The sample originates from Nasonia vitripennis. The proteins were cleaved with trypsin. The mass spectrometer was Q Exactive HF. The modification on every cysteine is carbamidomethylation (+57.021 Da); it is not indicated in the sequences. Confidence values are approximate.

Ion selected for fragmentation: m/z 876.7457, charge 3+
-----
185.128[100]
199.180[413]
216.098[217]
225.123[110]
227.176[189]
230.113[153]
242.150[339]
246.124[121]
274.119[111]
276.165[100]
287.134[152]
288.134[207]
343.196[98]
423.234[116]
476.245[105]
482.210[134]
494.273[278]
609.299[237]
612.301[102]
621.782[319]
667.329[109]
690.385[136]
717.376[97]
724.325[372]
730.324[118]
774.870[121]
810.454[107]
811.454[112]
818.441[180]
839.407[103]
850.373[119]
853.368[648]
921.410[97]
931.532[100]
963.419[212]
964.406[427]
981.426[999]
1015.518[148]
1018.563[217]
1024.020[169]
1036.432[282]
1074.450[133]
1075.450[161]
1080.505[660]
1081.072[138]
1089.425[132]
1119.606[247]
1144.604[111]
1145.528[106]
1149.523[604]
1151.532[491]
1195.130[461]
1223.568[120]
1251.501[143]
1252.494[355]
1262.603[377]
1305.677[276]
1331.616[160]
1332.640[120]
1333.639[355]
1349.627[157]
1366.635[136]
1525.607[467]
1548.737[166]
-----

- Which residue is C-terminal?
  Arginine, R.

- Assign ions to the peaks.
  - y8, 981.426
- y9, 1080.505
- y7, 853.368
- b10, 1149.523
- y10, 1151.532
- y8-NH3, 964.406
- int. LL-CO, 199.180
- b11, 1262.603
- y6, 724.325
- b9, 1036.432
- y4, 494.273
- y5, 609.299
- int. SQ, 216.098
- y8-H2O, 963.419
- int. LL, 227.176
- b14, 1548.737
- b12-H2O, 1331.616
- b12, 1349.627
- int. SQA, 287.134
- y12, 1366.635
- y8-H2O^2, 482.210
- b14^2, 774.870
- b7, 850.373
- y3, 423.234
- b2, 185.128
- y2, 276.165
- b8, 921.410

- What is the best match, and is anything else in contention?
  LADSYYHADLLSQAVQEDDAFTR
P(correct): 0.99
Not ruled out: n/a
Probably mixed in: IQTQIQELNEKWTSLQTLTAER, 3+, precursor 877.47. Ions: b2 242.150, b3 343.196, y4 476.245, y7 818.441, y10 1119.606, y11 1305.677